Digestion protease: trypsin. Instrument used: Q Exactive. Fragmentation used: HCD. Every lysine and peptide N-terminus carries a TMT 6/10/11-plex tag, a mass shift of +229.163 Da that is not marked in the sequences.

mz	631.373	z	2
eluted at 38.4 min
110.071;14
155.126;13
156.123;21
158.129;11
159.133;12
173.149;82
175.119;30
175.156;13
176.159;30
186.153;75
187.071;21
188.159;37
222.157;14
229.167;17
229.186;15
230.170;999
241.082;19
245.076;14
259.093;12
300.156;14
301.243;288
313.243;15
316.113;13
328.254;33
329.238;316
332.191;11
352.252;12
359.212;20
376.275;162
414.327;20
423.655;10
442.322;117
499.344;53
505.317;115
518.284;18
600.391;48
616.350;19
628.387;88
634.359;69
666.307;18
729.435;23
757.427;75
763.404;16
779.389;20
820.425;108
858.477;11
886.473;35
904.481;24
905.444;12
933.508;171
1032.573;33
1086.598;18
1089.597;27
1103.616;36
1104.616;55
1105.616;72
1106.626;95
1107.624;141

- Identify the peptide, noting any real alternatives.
  VLGEEEK
Confidence: 0.99

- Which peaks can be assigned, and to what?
  int GE 187.071, cleaved tag 230.170, int EE-18 241.082, int EE 259.093, int LGE 300.156, a1 301.243, int GEE 316.113, b1 329.238, y1 376.275, a2 414.327, b2 442.322, b3 499.344, y2 505.317, a4 600.391, y3-18 616.350, b4 628.387, y3 634.359, a5 729.435, b5 757.427, y4 763.404, y5 820.425, a6 858.477, b6 886.473, y6 933.508

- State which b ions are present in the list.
  b1, b2, b3, b4, b5 and b6.